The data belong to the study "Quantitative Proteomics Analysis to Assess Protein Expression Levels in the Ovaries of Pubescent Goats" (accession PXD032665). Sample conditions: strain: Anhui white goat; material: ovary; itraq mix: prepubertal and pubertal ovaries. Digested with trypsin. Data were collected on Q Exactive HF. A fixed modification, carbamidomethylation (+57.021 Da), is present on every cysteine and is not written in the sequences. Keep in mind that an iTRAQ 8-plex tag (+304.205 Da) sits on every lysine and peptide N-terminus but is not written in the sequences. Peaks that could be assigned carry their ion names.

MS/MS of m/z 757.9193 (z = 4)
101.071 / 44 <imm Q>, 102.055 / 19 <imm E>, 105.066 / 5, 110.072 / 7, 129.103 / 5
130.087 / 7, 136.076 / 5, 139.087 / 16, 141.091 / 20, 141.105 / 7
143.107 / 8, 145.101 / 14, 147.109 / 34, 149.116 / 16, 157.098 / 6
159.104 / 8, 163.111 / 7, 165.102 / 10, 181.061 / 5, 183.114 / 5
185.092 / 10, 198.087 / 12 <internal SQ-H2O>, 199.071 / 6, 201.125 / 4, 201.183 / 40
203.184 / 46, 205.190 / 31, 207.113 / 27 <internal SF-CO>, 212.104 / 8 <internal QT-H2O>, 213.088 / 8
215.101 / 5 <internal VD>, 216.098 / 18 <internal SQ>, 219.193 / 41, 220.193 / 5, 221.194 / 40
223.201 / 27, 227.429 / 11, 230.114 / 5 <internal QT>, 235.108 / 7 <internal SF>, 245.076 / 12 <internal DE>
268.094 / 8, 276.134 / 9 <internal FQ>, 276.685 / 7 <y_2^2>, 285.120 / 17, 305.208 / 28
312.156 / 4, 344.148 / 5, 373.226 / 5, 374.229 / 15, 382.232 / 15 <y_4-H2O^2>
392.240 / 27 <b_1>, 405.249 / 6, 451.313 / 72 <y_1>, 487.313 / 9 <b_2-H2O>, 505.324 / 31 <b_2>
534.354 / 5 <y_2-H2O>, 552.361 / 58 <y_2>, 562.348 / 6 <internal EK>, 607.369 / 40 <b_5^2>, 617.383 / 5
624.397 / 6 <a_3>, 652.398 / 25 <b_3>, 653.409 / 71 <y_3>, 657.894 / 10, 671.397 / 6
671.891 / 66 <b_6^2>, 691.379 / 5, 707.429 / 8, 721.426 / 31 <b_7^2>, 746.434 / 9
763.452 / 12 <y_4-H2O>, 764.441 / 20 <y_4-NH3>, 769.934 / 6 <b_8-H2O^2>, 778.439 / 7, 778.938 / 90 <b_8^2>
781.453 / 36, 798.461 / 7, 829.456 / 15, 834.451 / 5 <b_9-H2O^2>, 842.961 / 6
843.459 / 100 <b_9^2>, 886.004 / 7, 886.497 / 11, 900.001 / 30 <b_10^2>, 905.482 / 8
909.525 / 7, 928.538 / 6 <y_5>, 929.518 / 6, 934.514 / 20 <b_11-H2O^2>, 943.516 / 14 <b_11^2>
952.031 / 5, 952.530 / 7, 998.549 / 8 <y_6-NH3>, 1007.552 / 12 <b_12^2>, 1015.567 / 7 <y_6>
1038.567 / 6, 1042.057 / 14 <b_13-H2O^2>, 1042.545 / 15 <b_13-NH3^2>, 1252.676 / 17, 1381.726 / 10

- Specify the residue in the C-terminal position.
  Lysine, K.

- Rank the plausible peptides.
  SLFEKEVDELSQSFQTTK
Probability correct: 99%
Other contenders: nothing close

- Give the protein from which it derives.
  Niban 1/2/3 domain-containing protein (A0A8C2SJG0), residues 380 to 397 (other genes whose proteins hold it: 6).